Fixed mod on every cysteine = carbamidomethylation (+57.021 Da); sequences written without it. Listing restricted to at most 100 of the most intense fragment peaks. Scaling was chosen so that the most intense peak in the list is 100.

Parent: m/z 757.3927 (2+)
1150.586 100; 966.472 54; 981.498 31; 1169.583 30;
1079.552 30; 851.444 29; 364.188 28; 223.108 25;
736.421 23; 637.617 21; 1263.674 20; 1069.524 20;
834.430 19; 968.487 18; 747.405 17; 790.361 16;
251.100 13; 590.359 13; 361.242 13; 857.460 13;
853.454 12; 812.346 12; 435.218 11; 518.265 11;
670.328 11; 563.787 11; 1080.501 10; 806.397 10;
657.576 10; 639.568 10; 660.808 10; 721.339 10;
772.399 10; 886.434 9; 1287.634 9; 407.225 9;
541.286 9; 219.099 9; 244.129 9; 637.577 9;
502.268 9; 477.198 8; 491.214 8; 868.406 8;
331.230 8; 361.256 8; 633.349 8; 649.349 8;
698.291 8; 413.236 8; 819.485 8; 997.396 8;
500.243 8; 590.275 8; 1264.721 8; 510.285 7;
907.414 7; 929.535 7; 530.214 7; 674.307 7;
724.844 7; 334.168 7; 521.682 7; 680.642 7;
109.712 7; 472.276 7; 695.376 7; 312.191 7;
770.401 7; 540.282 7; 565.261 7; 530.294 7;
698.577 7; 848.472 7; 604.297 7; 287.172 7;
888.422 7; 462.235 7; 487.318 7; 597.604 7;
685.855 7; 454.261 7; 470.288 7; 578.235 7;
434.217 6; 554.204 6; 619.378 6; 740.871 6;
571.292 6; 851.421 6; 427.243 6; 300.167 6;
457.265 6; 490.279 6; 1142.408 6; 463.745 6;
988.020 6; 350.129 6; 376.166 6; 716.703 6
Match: SYIALDDFVEITK (prob. 99%)
Mods: none | Theoretical neutral mass: 1512.7712 Da | Precursor error: -0.2 ppm | Cleavages seen: 8 of 12 | Organism: Bos taurus | Neutral mass: 1512.771 Da | Order taken from the database: S1-Y2, F8-V9, I11-K13
Interpreted peaks: 223.108 is a_2, 251.100 is b_2, 361.242 is y_3, 364.188 is b_3, 407.225 is a_4, 413.236 is internal IALD, 435.218 is b_4, 472.276 is y_4-H2O, 490.279 is y_4, 530.294 is b_5-H2O, 540.282 is y_9++, 736.421 is y_6, 834.430 is y_7-NH3, 851.444 is y_7, 907.414 is b_8-H2O, 966.472 is y_8, 1079.552 is y_9, 1150.586 is y_10, 1263.674 is y_11

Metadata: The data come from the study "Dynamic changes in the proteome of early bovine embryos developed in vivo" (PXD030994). Source species: Bos taurus. Enzymatic digestion was performed using trypsin. Which instrument? timsTOF Pro.